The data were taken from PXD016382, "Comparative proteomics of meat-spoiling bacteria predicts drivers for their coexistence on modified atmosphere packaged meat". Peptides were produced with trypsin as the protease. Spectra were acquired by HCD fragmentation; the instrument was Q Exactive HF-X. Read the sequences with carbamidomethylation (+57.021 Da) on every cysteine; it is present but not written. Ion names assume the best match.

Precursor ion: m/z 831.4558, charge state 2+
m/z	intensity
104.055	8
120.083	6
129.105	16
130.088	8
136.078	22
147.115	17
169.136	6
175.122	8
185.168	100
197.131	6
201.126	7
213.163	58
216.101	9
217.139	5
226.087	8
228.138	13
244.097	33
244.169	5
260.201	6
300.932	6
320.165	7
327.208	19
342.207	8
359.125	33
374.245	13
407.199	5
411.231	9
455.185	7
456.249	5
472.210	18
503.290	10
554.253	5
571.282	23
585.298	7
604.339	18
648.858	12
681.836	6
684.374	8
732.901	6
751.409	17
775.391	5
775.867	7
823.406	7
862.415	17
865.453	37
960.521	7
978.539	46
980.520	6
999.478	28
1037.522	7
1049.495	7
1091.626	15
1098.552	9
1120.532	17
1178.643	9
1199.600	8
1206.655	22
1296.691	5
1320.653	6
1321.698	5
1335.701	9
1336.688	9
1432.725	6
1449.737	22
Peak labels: 120.08: F immonium, 129.11: y1-18, 130.09: y1-17, 147.12: y1, 185.17: a2, 213.16: b2, 216.10: int. NE-28, 226.09: int. NE-18, 228.14: int. IN, 244.10: int. NE, 260.20: y2, 327.21: b3, 342.21: int. DIL, 359.13: int. NED, 374.25: y3, 456.25: b4, 472.21: int. INED, 503.29: y4, 554.25: b5-17, 571.28: b5, 604.34: y5, 751.41: y6, 865.45: y7, 960.52: y8-18, 978.54: y8, 1091.63: y9, 1206.66: y10, 1335.70: y11, 1432.73: y12-17, 1449.74: y12
Interpretation: VINEDILNFTENIK - 0.99
Precursor error: +17.9 ppm
Backbone bonds with an ion: 12 of 13
Organism: Brochothrix thermosphacta